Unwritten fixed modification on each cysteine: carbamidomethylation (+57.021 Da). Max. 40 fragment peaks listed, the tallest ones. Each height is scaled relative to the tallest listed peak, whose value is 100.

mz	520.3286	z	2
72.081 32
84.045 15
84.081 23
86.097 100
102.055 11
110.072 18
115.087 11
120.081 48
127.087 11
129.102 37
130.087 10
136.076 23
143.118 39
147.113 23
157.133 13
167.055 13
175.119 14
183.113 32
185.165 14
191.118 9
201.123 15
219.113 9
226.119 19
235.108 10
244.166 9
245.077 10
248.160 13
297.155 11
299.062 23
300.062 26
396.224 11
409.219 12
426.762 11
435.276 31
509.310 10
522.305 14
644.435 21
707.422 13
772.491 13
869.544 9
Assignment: GIPQAVLLTK
Confidence in the match: 0.45
Close rivals: GIPQAVILTK [0.45]; GIPQAVLITK [0.05]
Mass alone cannot separate the I and L versions.
Fragment assignments, taking the likeliest candidate: [(72.081, "imm(V)"), (84.045, "imm(Q-NH3)"), (84.081, "imm(K-NH3)"), (86.097, "imm(L/I)"), (129.102, "y1-H2O"), (130.087, "y1-NH3"), (143.118, "a2"), (147.113, "y1"), (248.160, "y2"), (297.155, "PQA internal"), (396.224, "b4"), (426.762, "y8-NH3^2"), (435.276, "y8^2"), (509.310, "PQAVL internal"), (644.435, "y6"), (772.491, "y7"), (869.544, "y8")]

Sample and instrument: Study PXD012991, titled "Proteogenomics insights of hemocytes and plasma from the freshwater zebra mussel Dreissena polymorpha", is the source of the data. The sample originates from Dreissena polymorpha. The protein sample was treated with trypsin for digestion. The mass spectrometer was Q Exactive.